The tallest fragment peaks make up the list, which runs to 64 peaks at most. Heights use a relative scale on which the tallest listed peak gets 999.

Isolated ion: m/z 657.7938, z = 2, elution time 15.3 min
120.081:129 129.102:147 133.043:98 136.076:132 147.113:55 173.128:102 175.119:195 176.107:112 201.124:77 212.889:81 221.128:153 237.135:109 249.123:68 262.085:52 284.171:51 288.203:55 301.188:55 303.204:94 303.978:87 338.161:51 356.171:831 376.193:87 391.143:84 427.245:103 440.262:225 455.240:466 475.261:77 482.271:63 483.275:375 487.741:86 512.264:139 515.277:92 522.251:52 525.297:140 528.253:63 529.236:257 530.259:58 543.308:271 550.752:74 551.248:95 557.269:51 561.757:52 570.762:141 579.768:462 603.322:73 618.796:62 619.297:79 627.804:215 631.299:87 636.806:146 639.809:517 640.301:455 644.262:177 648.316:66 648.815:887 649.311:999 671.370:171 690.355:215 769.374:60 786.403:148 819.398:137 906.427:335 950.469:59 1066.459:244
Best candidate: FTC(cam)SESQVNSR [0.99]
Molecular formula: C52H83N17O21S
Calculated mass: 1313.5670 Da
Intensity explained: 17%
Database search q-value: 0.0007
Protein: Cation-independent mannose-6-phosphate receptor (IGF2R, P11717)
Residues: 1474-1484
Measured neutral mass: 1313.573 Da
Stretches of unproven order: F1-T2, N9-S10
Peak assignments:
y8: 906.43
y9: 1066.46
y6: 690.36
y1: 175.12
a2: 221.13
y7: 819.40
Imm-F: 120.08
Imm-C(cam): 133.04
y3: 376.19
b3-H2O: 391.14
y4: 475.26
y5: 603.32
b2: 249.12

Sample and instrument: Taxon: Homo sapiens. Recorded for this sample: strain: RD cell line; EV-A71 strain H; material: cells; medium: DMEM with 2% FBS; treatment: EV-A71 infection + Pien Tze Huang; dose: 20 µg/mL Pien Tze Huang; MOI 0.01; time: 24 h. Proteins were subjected to digestion with trypsin. Fragmentation was carried out by HCD, with Q Exactive HF as the instrument.